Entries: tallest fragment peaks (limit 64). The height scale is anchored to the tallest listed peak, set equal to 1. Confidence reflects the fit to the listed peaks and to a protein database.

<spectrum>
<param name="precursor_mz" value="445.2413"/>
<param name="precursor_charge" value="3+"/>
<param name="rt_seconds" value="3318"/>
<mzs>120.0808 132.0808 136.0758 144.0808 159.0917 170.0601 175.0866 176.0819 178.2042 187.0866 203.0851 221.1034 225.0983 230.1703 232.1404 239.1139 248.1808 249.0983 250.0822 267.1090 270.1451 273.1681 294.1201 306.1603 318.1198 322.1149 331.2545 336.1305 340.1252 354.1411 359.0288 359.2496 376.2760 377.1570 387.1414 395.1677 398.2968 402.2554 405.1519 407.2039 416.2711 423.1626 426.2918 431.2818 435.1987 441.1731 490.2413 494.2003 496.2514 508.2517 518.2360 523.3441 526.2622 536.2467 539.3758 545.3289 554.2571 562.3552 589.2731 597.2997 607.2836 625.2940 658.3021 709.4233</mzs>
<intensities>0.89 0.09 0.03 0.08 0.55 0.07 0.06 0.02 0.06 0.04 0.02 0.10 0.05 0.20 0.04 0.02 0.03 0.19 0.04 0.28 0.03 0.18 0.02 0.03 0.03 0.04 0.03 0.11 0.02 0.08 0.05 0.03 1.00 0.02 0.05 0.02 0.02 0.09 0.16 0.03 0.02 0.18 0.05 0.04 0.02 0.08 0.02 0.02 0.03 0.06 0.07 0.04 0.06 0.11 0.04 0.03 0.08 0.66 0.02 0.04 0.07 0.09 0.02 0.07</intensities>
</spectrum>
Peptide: EHSSLAFWK[+229.1629]
P(correct): 0.99
Chemical formula: C60[13C]4H93N14[15N]O16; Calculated monoisotopic mass: 1332.7029 Da; Mass error: -0.6 ppm; Cleavages seen: 7 of 8; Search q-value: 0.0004; Precursor neutral mass: 1332.702 Da
Fragment annotation: 376.28 (y1), 562.36 (y2), 709.42 (y3), 267.11 (b2), 354.14 (b3), 441.17 (b4), 554.26 (b5), 625.29 (b6), 359.25 (y1-NH3), 545.33 (y2-NH3), 273.17 (y2-NH3++), 249.10 (b2-H2O), 336.13 (b3-H2O), 423.16 (b4-H2O), 536.25 (b5-H2O), 607.28 (b6-H2O), 239.11 (a2), 526.26 (a5), 597.30 (a6), 225.10 (int(HS)), 120.08 (F immonium), 159.09 (W immonium), 230.17 (cleaved tag)

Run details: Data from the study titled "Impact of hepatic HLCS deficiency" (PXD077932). Organism: Mus musculus. Recorded for this sample: run type: fraction series; material: liver; genotype: Hlcs floxed; time: 24 h fasted; tmt mix: eGFP-injected control and iCre-injected Hlcs liver knockout; fraction: 3. Proteolytic enzyme: trypsin. Acquisition: HCD on Orbitrap Fusion Lumos.